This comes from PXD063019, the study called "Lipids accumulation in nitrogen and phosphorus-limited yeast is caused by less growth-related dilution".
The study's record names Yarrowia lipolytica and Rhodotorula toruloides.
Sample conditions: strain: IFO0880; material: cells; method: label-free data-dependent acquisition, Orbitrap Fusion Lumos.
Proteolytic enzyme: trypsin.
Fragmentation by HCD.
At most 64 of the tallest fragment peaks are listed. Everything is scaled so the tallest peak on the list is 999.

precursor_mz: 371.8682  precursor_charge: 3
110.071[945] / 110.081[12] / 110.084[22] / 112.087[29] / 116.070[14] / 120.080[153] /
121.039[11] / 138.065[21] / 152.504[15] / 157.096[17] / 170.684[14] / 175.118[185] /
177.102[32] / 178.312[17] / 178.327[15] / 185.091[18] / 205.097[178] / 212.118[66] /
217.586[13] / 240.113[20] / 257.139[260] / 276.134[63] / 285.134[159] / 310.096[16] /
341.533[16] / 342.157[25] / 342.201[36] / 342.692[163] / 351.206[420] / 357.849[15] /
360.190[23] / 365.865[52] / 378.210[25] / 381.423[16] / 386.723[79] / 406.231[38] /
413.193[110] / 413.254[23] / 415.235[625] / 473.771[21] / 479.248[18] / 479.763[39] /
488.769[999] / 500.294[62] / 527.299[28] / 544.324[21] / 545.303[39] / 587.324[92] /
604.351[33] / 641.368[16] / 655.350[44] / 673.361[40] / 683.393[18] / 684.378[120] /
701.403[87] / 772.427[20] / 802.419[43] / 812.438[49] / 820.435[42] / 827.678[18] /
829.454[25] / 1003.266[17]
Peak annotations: 110.071 -> H immonium | 112.087 -> R-NH3 immonium | 120.080 -> F immonium | 157.096 -> internal-PS-CO | 175.118 -> y1 | 177.102 -> internal-FG-CO | 185.091 -> internal-PS | 205.097 -> internal-FG | 257.139 -> a2 | 276.134 -> internal-FGA | 285.134 -> b2 | 342.157 -> b3 | 342.201 -> y6-H2O(2+) | 342.692 -> y6-NH3(2+) | 351.206 -> y6(2+) | 365.865 -> p-H2O(3+) | 378.210 -> y7-NH3(2+) | 386.723 -> y7(2+) | 406.231 -> y8-H2O(2+) | 413.193 -> b4 | 415.235 -> y8(2+) | 479.763 -> y9-H2O(2+) | 488.769 -> y9(2+) | 500.294 -> y4-NH3 | 587.324 -> y5-NH3 | 604.351 -> y5 | 683.393 -> y6-H2O | 684.378 -> y6-NH3 | 701.403 -> y6 | 812.438 -> y8-NH3
ID: HFGAPSSVRR [99%]
Mods: none | Molecular formula: C48H76N18O13 | Precursor mass error: -1.0 ppm | Backbone bonds with an ion: 6 of 9 | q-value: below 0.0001 | Order taken from the database: S6-R9